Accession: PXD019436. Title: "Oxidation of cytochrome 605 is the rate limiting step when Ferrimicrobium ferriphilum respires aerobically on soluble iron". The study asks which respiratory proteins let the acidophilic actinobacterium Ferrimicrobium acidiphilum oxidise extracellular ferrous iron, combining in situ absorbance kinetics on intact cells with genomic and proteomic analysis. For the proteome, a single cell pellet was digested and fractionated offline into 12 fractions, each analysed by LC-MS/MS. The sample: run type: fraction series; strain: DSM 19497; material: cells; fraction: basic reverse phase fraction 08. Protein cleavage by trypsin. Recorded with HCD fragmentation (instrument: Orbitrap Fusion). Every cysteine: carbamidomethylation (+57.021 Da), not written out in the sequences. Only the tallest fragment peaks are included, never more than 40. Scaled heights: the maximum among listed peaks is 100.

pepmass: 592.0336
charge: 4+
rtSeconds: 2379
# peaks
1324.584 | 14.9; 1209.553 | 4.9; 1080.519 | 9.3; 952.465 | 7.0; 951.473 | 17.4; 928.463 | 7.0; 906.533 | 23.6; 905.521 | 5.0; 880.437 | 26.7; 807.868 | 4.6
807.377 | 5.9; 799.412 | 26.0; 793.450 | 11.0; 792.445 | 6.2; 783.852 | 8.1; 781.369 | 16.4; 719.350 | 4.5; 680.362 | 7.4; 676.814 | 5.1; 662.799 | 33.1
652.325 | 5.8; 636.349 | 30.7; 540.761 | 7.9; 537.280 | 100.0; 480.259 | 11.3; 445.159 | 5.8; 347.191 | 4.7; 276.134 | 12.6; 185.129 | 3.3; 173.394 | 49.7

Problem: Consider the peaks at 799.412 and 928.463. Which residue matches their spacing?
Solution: Gap 129.051: glutamate (E), residue mass 129.043.

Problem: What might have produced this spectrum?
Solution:
1. IAAHQMEVAEEDLEYVGASFR: 99%

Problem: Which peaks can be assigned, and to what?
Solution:
480.259 → y4
537.280 → y5
636.349 → y6
799.412 → y7
928.463 → y8
185.129 → b2
652.325 → b6
781.369 → b7
880.437 → b8
951.473 → b9
1080.519 → b10
540.761 → b10(2+)
1209.553 → b11
1324.584 → b12
662.799 → b12(2+)
445.159 → internal AEED

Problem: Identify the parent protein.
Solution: Carbon monoxide dehydrogenase large chain (cutL1, A0A0D8FW69), residues 576 to 596.

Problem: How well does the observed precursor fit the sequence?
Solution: The calculated value is m/z 592.0337, and the resulting error is -0.1 ppm.